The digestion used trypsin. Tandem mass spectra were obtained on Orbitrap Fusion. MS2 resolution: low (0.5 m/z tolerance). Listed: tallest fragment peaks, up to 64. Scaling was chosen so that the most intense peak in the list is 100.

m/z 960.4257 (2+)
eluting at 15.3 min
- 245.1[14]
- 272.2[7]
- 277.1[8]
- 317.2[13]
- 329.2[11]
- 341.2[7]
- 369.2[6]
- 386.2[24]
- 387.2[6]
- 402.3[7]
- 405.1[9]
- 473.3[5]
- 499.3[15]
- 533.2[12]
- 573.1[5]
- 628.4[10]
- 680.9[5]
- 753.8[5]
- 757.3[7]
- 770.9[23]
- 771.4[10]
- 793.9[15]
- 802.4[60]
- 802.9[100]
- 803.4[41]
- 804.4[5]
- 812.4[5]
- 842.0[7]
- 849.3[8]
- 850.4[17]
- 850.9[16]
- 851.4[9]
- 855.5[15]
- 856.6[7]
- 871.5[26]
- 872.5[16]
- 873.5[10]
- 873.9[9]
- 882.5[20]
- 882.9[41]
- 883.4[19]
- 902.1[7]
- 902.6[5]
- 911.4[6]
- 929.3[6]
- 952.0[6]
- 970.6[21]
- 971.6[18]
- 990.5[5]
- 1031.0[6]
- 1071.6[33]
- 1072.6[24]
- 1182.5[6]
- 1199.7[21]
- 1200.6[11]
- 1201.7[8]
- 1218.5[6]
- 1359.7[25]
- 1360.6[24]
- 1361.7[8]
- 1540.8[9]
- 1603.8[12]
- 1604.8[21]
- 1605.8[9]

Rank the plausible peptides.
GVC[+57.0215]PM[+15.9949]C[+57.0215]QTVNEEIGGPR, probability 0.99

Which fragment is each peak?
272.2: y2 | 317.2: b3 | 329.2: y3 | 369.2: y4-NH3 | 386.2: y4 | 387.2: y4 iso1 | 499.3: y5 | 533.2: a5 | 628.4: y6 | 753.8: y13²⁺ | 757.3: y7 | 802.4: y14²⁺ | 849.3: b7 | 871.5: y8 | 872.5: y8 iso1 | 882.5: y15²⁺ | 970.6: y9 | 1071.6: y10 | 1072.6: y10 iso1 | 1199.7: y11 | 1200.6: y11 iso1 | 1359.7: y12 | 1360.6: y12 iso1 | 1603.8: y14

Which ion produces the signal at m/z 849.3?
The m/z 849.3 peak is b7, meaning the first 7 residues (GVCPMCQ), charge 1+.